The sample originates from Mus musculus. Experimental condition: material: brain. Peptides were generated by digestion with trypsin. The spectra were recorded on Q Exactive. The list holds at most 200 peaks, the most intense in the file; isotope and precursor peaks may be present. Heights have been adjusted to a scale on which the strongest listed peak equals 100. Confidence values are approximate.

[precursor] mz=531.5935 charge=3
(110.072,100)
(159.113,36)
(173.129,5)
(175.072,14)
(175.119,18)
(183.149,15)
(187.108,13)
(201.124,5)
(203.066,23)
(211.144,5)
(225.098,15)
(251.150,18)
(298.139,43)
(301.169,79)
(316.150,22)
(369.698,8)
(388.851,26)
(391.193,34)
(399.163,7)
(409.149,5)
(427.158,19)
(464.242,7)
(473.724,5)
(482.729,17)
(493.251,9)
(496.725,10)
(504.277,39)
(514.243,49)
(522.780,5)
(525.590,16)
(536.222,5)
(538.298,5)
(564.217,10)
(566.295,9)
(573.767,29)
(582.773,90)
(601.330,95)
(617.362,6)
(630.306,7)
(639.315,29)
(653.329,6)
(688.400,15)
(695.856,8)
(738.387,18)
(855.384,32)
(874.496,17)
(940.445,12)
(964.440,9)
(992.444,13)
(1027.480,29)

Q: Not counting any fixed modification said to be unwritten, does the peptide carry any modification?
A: No modification to report.

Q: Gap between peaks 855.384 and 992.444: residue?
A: The gap comes to 137.060. The residue that fits is histidine (H), residue mass 137.059.

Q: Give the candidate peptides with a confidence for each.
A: DSLLHSSDHPLSER
ID confidence: 0.99

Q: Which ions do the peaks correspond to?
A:
  110.072 immonium H
  601.330 y5
  582.773 y10(2+)
  301.169 y5(2+)
  514.243 y9(2+)
  298.139 b3-H2O
  504.277 y4
  391.193 y3
  855.384 b8
  573.767 y10-H2O(2+)
  639.315 y11(2+)
  1027.480 y9
  203.066 b2
  316.150 b3
  427.158 internal HSSD
  175.119 y1
  251.150 internal LH
  738.387 y6
  525.590 parent-H2O(3+)
  183.149 internal PL-CO
  225.098 internal HS
  175.072 a2
  992.444 b9
  940.445 y8
  496.725 b9(2+)
  493.251 y13(3+)
  566.295 b5
  369.698 y6(2+)
  695.856 y12(2+)
  464.242 y12(3+)
  630.306 y11-H2O(2+)
  653.329 b6
  173.129 internal SL-CO
  201.124 internal SL
  211.144 internal PL
  538.298 a5